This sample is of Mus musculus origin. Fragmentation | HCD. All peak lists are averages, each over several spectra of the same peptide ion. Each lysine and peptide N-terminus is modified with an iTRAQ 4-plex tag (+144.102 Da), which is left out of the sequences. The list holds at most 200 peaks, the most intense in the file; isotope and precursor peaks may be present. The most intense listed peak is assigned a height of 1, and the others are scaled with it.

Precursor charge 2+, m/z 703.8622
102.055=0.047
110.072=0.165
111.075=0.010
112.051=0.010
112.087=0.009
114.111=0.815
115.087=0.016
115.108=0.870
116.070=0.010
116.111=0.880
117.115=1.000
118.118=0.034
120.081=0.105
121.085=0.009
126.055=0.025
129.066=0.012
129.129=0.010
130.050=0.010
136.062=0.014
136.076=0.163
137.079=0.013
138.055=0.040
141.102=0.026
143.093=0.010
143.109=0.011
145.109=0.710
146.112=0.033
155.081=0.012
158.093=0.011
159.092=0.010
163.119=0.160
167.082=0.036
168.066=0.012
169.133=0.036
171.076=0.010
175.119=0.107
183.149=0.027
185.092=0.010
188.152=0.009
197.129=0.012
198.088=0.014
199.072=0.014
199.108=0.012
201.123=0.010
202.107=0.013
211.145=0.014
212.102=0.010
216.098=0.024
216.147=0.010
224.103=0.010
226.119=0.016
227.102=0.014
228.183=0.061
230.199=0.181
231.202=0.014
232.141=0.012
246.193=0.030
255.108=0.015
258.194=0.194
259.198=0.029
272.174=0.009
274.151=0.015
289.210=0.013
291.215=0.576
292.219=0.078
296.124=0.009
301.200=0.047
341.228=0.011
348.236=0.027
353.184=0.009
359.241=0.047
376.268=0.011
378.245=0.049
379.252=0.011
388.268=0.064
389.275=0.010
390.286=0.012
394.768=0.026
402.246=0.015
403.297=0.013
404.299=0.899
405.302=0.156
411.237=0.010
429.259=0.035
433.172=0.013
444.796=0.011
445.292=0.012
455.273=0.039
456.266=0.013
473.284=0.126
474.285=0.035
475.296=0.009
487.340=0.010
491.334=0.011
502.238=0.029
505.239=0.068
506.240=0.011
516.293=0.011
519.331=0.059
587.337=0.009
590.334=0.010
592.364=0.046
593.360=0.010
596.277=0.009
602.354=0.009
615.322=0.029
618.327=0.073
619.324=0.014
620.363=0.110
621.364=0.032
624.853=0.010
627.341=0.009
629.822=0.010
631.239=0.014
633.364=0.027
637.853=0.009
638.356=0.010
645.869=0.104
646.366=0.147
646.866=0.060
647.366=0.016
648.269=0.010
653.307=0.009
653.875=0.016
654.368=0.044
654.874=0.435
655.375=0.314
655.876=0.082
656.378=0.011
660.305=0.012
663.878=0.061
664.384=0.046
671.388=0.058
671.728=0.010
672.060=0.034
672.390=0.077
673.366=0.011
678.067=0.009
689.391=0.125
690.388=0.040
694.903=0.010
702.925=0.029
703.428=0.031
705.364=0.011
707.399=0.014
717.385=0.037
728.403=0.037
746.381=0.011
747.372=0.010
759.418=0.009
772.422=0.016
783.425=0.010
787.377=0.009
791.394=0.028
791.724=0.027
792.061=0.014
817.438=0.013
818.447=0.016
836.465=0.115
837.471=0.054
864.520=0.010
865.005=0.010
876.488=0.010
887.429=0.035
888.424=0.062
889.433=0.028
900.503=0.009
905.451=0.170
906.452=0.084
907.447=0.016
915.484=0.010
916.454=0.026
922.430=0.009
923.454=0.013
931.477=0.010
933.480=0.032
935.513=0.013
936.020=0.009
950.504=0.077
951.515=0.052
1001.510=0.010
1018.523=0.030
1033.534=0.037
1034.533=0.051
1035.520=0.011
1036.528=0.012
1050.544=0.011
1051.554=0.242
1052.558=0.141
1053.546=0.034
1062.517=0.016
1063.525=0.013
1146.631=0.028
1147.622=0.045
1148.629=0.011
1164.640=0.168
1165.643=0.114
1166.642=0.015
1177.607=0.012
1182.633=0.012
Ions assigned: y1 at 291.215, y2 at 404.299, y3 at 519.331, y5 at 787.377, b1 at 258.194, b2 at 359.241, b3 at 473.284, y6-H3PO4 at 836.465, y7-H3PO4 at 950.504, y8-H3PO4 at 1051.554, b2-H2O at 341.228, b3-H2O at 455.273, b7-H3PO4 at 905.451, a1 at 230.199, a3 at 445.292, precursor-H3PO4²⁺ at 654.874, internal-TN-H2O at 198.088, internal-TN at 216.098, F immonium at 120.081, cleaved tag at 145.109, reporter at 114.111, reporter at 115.108, reporter at 116.111, reporter at 117.115, reporter iso1 at 118.118, F immonium iso1 at 121.085, cleaved tag iso1 at 146.112, a1 iso1 at 231.202, b1 iso1 at 259.198, y1 iso1 at 292.219, y2 iso1 at 405.302, b3 iso1 at 474.285, b3 iso2 at 475.296, precursor-H3PO4²⁺ iso1 at 655.375, precursor-H3PO4²⁺ iso2 at 655.876, precursor-H3PO4²⁺ iso3 at 656.378, y6-H3PO4 iso1 at 837.471, b7-H3PO4 iso1 at 906.452, b7-H3PO4 iso2 at 907.447, y7-H3PO4 iso1 at 951.515, y8-H3PO4 iso1 at 1052.558, y8-H3PO4 iso2 at 1053.546
Proposed peptides:
1. ITNFST(ph)DIK (leaning, 80%)
2. ITNFS(ph)TDIK (doubtful, 20%)
Taxon: Mus musculus